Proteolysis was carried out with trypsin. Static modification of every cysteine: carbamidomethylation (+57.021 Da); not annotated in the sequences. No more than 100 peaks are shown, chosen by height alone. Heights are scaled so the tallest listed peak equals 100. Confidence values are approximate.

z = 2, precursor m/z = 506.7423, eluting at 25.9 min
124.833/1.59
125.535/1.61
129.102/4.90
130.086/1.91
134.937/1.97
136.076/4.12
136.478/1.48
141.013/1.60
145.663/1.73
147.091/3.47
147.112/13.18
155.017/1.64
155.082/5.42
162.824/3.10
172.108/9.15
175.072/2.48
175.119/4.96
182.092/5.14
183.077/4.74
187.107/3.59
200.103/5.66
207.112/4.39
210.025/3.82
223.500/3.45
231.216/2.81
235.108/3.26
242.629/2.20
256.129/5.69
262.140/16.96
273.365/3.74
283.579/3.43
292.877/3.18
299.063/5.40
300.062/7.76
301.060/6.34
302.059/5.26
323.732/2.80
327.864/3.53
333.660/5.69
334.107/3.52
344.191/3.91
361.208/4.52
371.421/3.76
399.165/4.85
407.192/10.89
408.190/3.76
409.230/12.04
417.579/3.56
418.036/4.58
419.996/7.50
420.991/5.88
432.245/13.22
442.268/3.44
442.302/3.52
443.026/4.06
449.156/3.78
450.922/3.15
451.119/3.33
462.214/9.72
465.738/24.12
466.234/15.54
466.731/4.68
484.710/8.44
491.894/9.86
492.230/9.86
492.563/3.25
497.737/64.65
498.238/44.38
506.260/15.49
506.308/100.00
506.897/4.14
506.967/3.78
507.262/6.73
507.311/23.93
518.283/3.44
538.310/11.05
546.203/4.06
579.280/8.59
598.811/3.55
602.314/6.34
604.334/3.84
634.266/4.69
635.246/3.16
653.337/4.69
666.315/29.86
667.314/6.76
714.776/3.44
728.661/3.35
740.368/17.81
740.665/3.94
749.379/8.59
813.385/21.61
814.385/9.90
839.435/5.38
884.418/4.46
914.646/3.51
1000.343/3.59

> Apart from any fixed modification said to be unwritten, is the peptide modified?
Yep: oxidation on M5.

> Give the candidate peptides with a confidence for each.
QAFSM[Oxidation]AVDK (0.99)

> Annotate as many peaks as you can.
129.102 is y1-H2O, 130.086 is y1-NH3, 147.112 is y1, 172.108 is a2, 182.092 is b2-H2O, 183.077 is b2-NH3, 200.103 is b2, 262.140 is y2, 333.660 is y6 2+, 361.208 is y3, 407.192 is y7 2+, 432.245 is y4, 497.737 is parent-H2O 2+, 498.238 is parent-H2O 2+ 13C, 579.280 is y5, 602.314 is y6-CH4SO, 634.266 is b6-H2O, 635.246 is b6-NH3, 666.315 is y6, 667.314 is y6 13C, 749.379 is y7-CH4SO, 813.385 is y7, 814.385 is y7 13C, 884.418 is y8

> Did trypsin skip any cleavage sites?
None.

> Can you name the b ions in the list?
b2.